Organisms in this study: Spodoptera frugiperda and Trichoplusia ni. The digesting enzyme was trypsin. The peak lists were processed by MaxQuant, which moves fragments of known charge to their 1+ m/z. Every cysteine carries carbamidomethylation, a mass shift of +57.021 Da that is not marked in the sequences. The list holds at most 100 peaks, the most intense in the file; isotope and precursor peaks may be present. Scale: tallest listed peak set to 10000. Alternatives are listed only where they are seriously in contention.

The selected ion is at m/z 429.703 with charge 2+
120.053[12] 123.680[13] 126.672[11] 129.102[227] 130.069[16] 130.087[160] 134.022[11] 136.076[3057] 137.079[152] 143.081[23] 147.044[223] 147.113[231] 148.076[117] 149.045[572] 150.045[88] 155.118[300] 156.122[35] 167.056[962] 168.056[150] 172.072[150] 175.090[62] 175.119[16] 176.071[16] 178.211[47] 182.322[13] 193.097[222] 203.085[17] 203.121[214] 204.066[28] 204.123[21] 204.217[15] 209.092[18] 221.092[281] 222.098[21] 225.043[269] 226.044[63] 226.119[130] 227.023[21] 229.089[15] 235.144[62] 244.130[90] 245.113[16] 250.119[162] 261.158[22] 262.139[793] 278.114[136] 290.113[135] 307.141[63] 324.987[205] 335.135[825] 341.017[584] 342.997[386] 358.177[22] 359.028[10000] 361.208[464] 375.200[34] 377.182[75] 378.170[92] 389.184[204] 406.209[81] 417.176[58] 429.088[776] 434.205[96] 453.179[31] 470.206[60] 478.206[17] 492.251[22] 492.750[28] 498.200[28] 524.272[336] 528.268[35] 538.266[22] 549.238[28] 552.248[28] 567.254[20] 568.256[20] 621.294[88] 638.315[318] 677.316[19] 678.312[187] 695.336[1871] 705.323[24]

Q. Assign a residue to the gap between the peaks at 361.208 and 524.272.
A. The step is 163.064; tyrosine (Y) has residue mass 163.063 and matches it.

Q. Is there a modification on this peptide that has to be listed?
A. No modifications to list.

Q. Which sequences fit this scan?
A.
1. YGNYVDK (very high)

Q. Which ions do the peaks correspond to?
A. imm. Y at 136.076, y6 at 695.336, b3 at 335.135, y2 at 262.139, y3 at 361.208, y4 at 524.272, y5 at 638.315, b2 at 221.092, y1 at 147.113, y1-18 at 129.102, a2 at 193.097, y6-17 at 678.312, y1-17 at 130.087, imm. Y isotope at 137.079, GNYV internal at 434.205, y2-18 at 244.130, y5-17 at 621.294, NYV internal at 377.182, a3 at 307.141, a4 at 470.206, b4 at 498.200, b2 isotope at 222.098, y2-17 at 245.113

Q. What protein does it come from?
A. Paxillin isoform X1 (LOC118267284, A0A9R0EJ27, Spodoptera frugiperda), residues 207 to 213 (shared; other genes: 3).

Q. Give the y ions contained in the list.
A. y1, y2, y3, y4, y5 and y6.

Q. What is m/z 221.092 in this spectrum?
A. The peak at m/z 221.092 belongs to b2, i.e. the first 2 residues (YG), charge 1+.